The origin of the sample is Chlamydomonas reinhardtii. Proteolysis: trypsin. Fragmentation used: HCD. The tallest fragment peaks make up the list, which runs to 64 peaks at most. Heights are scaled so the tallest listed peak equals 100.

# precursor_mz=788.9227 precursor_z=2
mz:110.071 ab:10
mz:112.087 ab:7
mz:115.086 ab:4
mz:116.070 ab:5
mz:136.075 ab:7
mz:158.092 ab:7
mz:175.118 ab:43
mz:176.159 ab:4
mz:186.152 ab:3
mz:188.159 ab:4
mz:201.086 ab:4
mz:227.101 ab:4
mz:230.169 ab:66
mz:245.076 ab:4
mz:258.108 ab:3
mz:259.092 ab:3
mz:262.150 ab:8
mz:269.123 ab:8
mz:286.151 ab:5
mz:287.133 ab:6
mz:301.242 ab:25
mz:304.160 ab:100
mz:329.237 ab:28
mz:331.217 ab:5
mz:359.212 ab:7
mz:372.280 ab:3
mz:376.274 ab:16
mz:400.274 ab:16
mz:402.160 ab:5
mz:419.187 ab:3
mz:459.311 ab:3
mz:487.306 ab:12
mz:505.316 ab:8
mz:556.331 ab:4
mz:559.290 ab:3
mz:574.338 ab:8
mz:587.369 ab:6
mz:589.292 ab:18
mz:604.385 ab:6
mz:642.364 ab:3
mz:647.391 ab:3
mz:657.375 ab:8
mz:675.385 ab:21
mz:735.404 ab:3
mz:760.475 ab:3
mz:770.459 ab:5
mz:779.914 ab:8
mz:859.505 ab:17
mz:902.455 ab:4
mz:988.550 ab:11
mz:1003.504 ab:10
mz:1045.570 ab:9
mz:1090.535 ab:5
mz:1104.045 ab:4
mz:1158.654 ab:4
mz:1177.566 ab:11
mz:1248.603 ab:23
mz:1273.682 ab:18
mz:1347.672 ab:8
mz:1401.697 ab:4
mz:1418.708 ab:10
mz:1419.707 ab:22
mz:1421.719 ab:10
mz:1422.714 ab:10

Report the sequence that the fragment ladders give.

A precursor at m/z 788.9227 with charge 2+ means a neutral mass of 1575.831 Da.

For the y series, read from the C-terminus and start from water plus a proton (19.018):
y1 175.118: +156.100 = R
y2 304.160: +129.042 = E
y3 419.187: +115.027 = D
y5 589.292: +170.105 = a gap that may be A + V, or G + L/I (this step gives no order)
y 902.455: +313.163 = an unresolved gap
y 1003.504: +101.049 = T
y 1090.535: +87.031 = S
y 1177.566: +87.031 = S
y 1248.603: +71.037 = A
Going from the last y ion to the whole peptide (MH+): 328.24 = V with the terminal +229.16

Here is the b series, read from the N-terminus and starting from a proton (1.007):
b1 329.237: +328.230 = V with the terminal +229.16
b2 400.274: +71.037 = A
b3 487.306: +87.032 = S
b4 574.338: +87.032 = S
b5 675.385: +101.047 = T
b7 859.505: +184.120 = a gap that may be A + L/I (this step gives no order)
b8 988.550: +129.045 = E
b9 1045.570: +57.020 = G
b10 1158.654: +113.084 = L/I
b11 1273.682: +115.028 = D
Spacing between the final b ion and MH+ minus water: 285.15 = a gap that may be E + R, or V + W (this step gives no order)

Partial sequence: [TMT6plex]-VASST<184.120>EGLDER. Mass does not tell L from I, so L stands for either.

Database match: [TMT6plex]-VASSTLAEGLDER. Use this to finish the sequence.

The gap of 184.120 is LA, calculated 184.121.
Peptide mass: 1575.831 Da (calculated).

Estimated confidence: very high
Peak assignments:
m/z 304.160: y2
m/z 230.169: cleaved tag
m/z 175.118: y1
m/z 329.237: b1
m/z 301.242: a1
m/z 1248.603: y12
m/z 675.385: b5
m/z 589.292: y5
m/z 1273.682: b11
m/z 859.505: b7
m/z 400.274: b2
m/z 487.306: b3
m/z 1177.566: y11
m/z 988.550: b8
m/z 1003.504: y9
m/z 1045.570: b9
m/z 574.338: b4
m/z 657.375: b5-H2O
m/z 779.914: p-H2O++
m/z 158.092: y1-NH3
m/z 112.087: Imm-R-NH3
m/z 287.133: y2-NH3
m/z 1090.535: y10
m/z 770.459: b6-H2O
m/z 402.160: y3-NH3
m/z 286.151: y2-H2O
m/z 245.076: internal DE
m/z 902.455: y8
m/z 1158.654: b10
m/z 556.331: b4-H2O
m/z 201.086: internal AE
m/z 258.108: internal AEG
m/z 647.391: a5
m/z 372.280: a2
m/z 459.311: a3
m/z 419.187: y3